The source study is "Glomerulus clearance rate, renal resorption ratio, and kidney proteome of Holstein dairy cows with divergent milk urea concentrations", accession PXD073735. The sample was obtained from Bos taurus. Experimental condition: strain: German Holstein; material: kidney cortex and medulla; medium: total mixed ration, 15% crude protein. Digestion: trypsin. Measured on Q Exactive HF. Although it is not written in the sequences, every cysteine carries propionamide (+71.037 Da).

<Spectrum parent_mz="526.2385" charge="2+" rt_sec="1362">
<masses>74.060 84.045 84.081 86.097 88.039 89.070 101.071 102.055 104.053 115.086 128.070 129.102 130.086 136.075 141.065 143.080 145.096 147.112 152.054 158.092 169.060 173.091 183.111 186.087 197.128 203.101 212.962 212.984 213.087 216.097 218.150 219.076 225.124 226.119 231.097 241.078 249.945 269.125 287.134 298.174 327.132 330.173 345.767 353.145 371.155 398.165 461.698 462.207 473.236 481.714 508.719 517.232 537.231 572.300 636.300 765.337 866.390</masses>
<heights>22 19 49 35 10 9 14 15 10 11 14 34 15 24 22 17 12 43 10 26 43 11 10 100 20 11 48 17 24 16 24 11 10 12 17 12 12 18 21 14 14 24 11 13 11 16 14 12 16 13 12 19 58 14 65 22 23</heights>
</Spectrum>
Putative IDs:
1) ANTEVGDM[Oxidation]AK - 99%
Mods: oxidation on M8
Formula: C41H70N12O18S
Theoretical neutral mass: 1050.4652 Da
Precursor mass error: -2.6 ppm
Intensity explained: 62%
From protein: Adenylate kinase 4, mitochondrial (AK4, Q0VCP1)
Protein positions: 46-55
Taxon: Bos taurus
Precursor neutral mass: 1050.462 Da
Residues the ladder does not order: A1-N2, G6-M8
Peak labels:
y1: 147.112
y2: 218.150
y5: 537.231
y6: 636.300
y7: 765.337
y8: 866.390
b2: 186.087
b3: 287.134
y1-18: 129.102
y1-17: 130.086
y4-18: 462.207
y5-64: 473.236
y6-64: 572.300
y9-18^2: 481.714
b2-17: 169.060
b4-18: 398.165
a2: 158.092
parent-18^2: 517.232
internal-TE-28: 203.101
internal-TE-18: 213.087
internal-NT: 216.097
internal-TE: 231.097
imm. T: 74.060
imm. E-18: 84.045
imm. K-17: 84.081
imm. D: 88.039
imm. E: 102.055
imm. M: 104.053